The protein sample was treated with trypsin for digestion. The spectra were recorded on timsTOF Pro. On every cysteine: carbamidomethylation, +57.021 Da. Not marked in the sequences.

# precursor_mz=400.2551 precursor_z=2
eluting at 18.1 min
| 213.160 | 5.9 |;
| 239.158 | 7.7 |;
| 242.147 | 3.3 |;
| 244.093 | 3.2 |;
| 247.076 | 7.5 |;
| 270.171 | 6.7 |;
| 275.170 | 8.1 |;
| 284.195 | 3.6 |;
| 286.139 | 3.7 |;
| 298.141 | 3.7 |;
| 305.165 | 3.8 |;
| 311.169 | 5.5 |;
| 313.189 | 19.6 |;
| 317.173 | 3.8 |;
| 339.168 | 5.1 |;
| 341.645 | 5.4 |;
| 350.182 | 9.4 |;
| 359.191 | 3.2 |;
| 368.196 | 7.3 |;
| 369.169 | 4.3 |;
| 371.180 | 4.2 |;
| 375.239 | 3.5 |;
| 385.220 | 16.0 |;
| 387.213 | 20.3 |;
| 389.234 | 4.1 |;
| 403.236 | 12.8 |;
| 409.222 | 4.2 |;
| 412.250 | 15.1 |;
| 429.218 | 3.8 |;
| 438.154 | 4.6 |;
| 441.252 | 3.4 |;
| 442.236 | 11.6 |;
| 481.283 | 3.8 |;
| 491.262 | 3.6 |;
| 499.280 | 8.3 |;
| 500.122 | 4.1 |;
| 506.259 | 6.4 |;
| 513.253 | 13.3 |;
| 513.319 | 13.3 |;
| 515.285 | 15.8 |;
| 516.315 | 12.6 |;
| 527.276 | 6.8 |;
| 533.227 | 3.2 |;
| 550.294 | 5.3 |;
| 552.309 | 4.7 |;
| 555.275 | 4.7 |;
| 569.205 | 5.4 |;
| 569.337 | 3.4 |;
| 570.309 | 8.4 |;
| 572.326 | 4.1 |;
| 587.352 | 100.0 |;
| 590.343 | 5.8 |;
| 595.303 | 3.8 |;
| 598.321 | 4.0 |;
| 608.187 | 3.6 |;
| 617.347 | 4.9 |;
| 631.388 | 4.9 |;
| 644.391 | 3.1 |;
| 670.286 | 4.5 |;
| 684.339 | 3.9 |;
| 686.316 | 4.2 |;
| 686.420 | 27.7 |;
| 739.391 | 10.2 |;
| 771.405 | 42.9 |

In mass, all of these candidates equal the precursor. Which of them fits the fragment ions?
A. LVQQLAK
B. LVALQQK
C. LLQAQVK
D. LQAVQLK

Candidate B, LVALQQK. Matched b and y ions stand at 3 for A, 6 for B, 1 for C and 4 for D.

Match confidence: 0.95
Fragment matches:
275.170 → y2
516.315 → y4
587.352 → y5
686.420 → y6
213.160 → b2
284.195 → b3
385.220 → y3-H2O
313.189 → int(ALQ)